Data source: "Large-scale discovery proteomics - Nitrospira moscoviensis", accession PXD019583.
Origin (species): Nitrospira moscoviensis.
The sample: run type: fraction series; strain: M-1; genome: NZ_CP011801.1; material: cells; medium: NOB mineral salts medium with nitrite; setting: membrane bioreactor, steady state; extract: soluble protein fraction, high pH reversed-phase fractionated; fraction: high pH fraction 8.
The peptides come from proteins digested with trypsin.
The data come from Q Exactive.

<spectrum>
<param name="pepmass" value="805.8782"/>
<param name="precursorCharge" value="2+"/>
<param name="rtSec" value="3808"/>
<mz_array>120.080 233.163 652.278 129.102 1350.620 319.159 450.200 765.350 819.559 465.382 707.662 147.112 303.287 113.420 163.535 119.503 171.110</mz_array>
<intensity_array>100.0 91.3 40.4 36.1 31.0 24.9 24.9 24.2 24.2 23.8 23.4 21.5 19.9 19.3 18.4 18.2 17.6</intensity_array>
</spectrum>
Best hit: FIGPTSENIAMMGDK
Probability correct: 90%
Formula: C69H111N17O23S2; Calculated mass: 1609.7480 Da; Precursor error: -3.8 ppm; Share of listed intensity explained: 71%; Organism: Nitrospira moscoviensis; Residues the ladder does not order: F1-I2, G3-N8, A10-M11, G13-D14
What each peak is:
- y1+, 147.112
- y3+, 319.159
- y4+, 450.200
- y6+, 652.278
- y7+, 765.350
- y13+, 1350.620
- y1-H2O+, 129.102
- a2+, 233.163
- immonium F, 120.080